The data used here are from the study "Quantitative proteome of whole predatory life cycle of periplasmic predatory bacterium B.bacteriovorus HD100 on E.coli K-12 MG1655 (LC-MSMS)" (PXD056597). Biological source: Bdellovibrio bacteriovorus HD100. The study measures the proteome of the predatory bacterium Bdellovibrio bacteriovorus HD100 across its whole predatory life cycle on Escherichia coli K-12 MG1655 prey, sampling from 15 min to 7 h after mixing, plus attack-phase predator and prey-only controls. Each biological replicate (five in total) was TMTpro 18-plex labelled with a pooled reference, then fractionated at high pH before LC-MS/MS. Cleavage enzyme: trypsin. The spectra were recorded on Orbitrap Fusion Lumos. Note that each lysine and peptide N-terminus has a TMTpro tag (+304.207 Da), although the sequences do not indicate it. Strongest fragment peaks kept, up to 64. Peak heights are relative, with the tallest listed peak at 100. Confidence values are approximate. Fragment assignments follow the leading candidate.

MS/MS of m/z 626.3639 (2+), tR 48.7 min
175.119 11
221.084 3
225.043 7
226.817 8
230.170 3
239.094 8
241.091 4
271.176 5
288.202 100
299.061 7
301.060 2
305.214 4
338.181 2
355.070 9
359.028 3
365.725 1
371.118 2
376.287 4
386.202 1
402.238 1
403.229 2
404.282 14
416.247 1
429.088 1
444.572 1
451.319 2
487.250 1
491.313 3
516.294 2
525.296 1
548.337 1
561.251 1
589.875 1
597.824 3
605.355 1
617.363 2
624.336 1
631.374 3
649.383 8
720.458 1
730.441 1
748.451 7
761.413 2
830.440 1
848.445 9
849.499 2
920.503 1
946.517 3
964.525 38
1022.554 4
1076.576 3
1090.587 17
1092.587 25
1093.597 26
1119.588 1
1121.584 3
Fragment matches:
  288.202 y(2)
  964.525 b(7)
  404.282 b(1)
  175.119 y(1)
  848.445 y(8)
  649.383 b(4)
  748.451 b(5)
  271.176 y(2)-NH3
  376.287 a(1)
  305.214 intact tag
  491.313 b(2)
  946.517 b(7)-H2O
  631.374 b(4)-H2O
  617.363 prec-H2O(2+)
  849.499 b(6)
  403.229 y(3)
  761.413 y(7)
  487.250 y(4)-NH3
  386.202 y(3)-NH3
  730.441 b(5)-H2O
  548.337 b(3)
  720.458 a(5)
  830.440 y(8)-H2O
Assignment: VSGTVTDIR
Match probability: 0.99
Mods: only the fixed ones
Monoisotopic mass: 1250.7155 Da
Precursor error: -1.8 ppm
Explained intensity: 59%
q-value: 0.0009
Taxon: Bdellovibrio bacteriovorus
Observed mass: 1250.713 Da